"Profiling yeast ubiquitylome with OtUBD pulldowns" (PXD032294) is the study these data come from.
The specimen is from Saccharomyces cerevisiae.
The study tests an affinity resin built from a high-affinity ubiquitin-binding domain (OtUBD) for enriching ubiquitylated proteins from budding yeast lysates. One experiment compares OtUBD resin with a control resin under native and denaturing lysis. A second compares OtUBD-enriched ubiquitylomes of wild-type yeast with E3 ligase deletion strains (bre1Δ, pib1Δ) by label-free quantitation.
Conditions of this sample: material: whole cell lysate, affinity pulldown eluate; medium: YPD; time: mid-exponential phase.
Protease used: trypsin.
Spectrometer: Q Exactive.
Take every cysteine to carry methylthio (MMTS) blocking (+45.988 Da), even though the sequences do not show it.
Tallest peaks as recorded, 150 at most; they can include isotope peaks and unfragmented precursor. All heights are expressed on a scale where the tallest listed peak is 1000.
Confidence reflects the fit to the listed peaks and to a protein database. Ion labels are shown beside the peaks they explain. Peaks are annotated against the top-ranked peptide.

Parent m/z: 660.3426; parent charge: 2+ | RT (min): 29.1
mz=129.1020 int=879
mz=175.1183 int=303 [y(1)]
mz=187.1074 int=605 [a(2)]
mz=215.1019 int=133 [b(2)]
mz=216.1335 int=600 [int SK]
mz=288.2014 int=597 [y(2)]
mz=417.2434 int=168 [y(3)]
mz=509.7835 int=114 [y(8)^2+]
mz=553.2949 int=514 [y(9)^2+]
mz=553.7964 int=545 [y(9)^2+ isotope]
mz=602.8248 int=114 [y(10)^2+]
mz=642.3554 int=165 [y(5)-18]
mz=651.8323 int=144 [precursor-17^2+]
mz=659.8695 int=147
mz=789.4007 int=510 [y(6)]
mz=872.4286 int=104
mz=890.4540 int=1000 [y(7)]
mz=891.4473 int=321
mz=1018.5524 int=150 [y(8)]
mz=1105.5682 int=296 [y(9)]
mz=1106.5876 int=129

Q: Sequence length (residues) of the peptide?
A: Length: 11 residues.

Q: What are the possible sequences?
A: DVSKTEKDEIR
Confidence: 99%
Other possibilities: n/a

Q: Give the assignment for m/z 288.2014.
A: The signal at m/z 288.2014 is annotated y(2): the last 2 residues (IR), charge 1+.

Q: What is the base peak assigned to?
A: The annotation at m/z 890.4540 is y(7), which stands for the last 7 residues (TEKDEIR), charge 1+.

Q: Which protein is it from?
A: Protein YOP1 (YOP1, Q12402), residues 155 to 165.

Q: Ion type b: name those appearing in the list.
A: b2.